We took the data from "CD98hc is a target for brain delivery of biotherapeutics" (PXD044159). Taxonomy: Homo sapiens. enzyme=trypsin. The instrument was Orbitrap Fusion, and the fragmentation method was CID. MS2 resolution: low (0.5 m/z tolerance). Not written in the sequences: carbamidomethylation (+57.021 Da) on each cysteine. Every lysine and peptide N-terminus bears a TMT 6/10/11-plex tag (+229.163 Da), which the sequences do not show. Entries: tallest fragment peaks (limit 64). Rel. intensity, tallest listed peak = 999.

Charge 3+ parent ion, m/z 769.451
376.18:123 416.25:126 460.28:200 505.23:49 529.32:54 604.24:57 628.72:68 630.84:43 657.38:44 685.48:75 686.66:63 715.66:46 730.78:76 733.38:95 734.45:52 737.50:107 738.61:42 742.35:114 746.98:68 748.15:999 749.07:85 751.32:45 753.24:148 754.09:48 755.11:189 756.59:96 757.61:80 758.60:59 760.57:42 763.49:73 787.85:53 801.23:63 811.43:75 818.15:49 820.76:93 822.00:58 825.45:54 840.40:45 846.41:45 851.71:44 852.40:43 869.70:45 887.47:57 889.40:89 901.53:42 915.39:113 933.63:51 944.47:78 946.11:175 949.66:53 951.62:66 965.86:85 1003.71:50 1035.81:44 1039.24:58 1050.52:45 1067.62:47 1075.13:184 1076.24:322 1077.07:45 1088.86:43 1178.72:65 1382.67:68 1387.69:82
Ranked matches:
1. FKPNTPIGM(+15.99)LEVEK, 99%
Protein's organism: Homo sapiens; Neutral mass: 2305.331 Da
Peaks accounted for: y1 (376.18) | b3 2+ (416.25) | y2 (505.23) | y3 (604.24) | y9 2+ (630.84) | b8 2+ (657.38) | y4 (733.38) | y5 (846.41) | b12 2+ (901.53) | y13 2+ or b13 2+ (965.86) | y7 (1050.52)